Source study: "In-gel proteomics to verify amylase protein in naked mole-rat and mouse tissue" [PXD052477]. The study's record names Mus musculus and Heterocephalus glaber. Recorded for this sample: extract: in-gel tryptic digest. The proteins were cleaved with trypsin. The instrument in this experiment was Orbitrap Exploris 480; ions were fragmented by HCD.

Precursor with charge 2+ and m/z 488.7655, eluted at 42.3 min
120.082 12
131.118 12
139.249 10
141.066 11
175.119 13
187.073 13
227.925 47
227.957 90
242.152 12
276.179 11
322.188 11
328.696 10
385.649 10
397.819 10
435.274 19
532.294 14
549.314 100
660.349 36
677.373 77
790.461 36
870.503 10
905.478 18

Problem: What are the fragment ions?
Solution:
549.314 y(4)
677.373 y(5)
660.349 y(5)-NH3
790.461 y(6)
435.274 y(3)
905.478 y(7)
532.294 y(4)-NH3
187.073 b(2)
175.119 y(1)
242.152 int(LQ)
120.082 F immonium
322.188 y(2)

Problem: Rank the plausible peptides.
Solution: ADLQNLFR
Probability: 99%

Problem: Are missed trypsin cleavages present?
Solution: Zero.

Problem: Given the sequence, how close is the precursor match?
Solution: Theoretical m/z = 488.7642, thus error = +2.7 ppm.

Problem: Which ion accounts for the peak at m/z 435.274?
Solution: The ion y(3) gives the peak at m/z 435.274; it corresponds to the last 3 residues (LFR), charge 1+.

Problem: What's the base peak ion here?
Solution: That's y(4) at m/z 549.314, in other words the last 4 residues (NLFR), charge 1+.